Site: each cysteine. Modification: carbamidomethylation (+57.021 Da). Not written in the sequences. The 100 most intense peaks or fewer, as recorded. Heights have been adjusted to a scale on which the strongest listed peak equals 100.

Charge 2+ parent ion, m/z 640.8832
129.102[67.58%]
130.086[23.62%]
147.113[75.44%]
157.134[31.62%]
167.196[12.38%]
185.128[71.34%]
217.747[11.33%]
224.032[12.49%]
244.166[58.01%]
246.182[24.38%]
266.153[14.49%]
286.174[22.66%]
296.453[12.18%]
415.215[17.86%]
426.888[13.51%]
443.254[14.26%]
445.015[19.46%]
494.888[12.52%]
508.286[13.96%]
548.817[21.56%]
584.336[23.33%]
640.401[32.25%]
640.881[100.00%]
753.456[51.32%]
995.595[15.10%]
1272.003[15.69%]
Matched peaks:
m/z 129.102: y1-H2O
m/z 130.086: y1-NH3
m/z 147.113: y1
m/z 157.134: a2
m/z 185.128: b2
m/z 246.182: y2
m/z 286.174: b3
m/z 415.215: b4
m/z 508.286: int EIHK
m/z 548.817: y9²⁺
m/z 584.336: y10²⁺
m/z 640.881: parent²⁺
m/z 753.456: y6
m/z 995.595: y8
Match: LATEIHKELVK
Confidence: confident, 99%
Alternative assignments: none
Chemical formula: C58H101N15O17
Theoretical neutral mass: 1279.7500 Da
Precursor mass error: +1.5 ppm
Matched intensity: 71%
Protein's organism: Nitrososphaera viennensis
Measured neutral mass: 1279.752 Da

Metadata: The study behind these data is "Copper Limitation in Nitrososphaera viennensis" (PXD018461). The sample comes from Nitrososphaera viennensis EN76. Digestion enzyme: trypsin. Which instrument? Q Exactive Plus. Fragments with a clear isotope pattern were recalculated as singly charged ions.